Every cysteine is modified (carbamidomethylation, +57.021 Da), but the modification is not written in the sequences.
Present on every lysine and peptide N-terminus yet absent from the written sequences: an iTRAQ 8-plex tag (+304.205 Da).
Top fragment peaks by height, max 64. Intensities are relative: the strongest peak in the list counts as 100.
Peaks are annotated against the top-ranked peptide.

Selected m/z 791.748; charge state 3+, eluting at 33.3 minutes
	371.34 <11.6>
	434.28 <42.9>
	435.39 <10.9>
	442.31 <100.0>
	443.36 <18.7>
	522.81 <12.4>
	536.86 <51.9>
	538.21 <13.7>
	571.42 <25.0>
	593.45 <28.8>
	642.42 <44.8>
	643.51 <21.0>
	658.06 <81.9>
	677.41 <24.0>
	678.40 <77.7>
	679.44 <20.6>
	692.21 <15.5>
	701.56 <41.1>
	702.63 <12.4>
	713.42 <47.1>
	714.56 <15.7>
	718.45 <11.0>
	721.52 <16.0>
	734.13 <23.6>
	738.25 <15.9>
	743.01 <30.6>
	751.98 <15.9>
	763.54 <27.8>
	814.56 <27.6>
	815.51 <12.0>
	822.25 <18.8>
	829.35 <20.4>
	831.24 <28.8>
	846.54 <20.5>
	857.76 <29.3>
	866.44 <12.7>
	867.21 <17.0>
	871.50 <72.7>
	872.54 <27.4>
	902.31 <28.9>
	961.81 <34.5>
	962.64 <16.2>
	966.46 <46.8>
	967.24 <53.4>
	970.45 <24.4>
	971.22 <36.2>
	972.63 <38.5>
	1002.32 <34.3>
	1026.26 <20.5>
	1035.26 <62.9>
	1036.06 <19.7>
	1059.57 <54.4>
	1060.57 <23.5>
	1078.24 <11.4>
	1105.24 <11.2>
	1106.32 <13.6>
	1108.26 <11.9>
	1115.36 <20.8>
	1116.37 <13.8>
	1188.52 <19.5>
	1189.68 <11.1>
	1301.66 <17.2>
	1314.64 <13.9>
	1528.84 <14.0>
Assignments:
371.34,y3
434.28,b1
435.39,b1 M+1
442.31,y4
443.36,y4 M+1
536.86,b6²⁺
571.42,y5
593.45,b7²⁺
642.42,y6
643.51,y6 M+1
658.06,b8²⁺
701.56,b9²⁺
713.42,y7
714.56,y7 M+1
718.45,b3
743.01,b10-H2O²⁺
751.98,b10²⁺
814.56,y8
815.51,y8 M+1
831.24,b12²⁺
846.54,b4
866.44,b13²⁺
871.50,y9
872.54,y9 M+1
902.31,b14²⁺
966.46,b15²⁺
970.45,y18²⁺
972.63,y10
1002.32,b16²⁺
1059.57,y11
1060.57,y11 M+1
1188.52,y12
1189.68,y12 M+1
1301.66,y13
1314.64,b8
Ranked matches:
1. EQRQPELESTGTAAEAPVR (0.99)
PTMs: only the fixed ones
Molecular formula: C92[13C]7H165N30[15N]O36
Theoretical neutral mass: 2372.2239 Da
Share of listed intensity explained: 62%
Backbone bonds with an ion: 14 of 18
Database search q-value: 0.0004
Protein match: ATP-dependent RNA helicase (Ddx51, A0A0G2K4S4)
Measured neutral mass: 2372.222 Da
Residues the ladder does not order: Q2-R3, P5-E6, P17-R19

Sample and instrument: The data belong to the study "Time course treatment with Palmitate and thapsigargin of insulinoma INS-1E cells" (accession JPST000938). Species of origin: Rattus rattus. Digestion of the proteins employed trypsin. Fragmentation by CID; spectra measured on LTQ Orbitrap Velos. Fragments were measured at unit resolution, so match them within 0.5 m/z.